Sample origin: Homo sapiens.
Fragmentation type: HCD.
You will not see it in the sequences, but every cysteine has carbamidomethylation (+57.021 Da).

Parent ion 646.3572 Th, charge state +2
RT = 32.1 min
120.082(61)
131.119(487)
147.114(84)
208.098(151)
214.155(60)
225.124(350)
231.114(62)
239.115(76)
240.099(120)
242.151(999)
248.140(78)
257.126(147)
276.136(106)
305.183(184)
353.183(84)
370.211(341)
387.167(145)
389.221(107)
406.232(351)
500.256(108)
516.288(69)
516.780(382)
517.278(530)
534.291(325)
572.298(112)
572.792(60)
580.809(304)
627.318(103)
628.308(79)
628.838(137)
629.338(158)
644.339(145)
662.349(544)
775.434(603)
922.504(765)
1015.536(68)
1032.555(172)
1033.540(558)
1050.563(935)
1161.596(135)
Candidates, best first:
  LQQFIQQTGTK (almost certain, 99%)
Modified residues: none; Formula: C57H94N16O18; Explained intensity: 82%; Cleavages seen: 8 of 10; Organism: Homo sapiens; Observed mass: 1290.700 Da
Ions assigned: 147.11 y1 | 305.18 y3 | 406.23 y4 | 534.29 y5 | 662.35 y6 | 775.43 y7 | 922.50 y8 | 1050.56 y9 | 242.15 b2 | 370.21 b3 | 517.28 b4 | 644.34 y6-H2O | 1032.56 y9-H2O | 1033.54 y9-NH3 | 516.78 y9-H2O 2+ | 1161.60 y10-NH3 | 580.81 y10-H2O 2+ | 225.12 b2-NH3 | 353.18 b3-NH3 | 500.26 b4-NH3 | 214.16 a2 | 248.14 internal QF-CO | 257.13 internal QQ | 276.14 internal QF | 389.22 internal QFI | 120.08 immonium F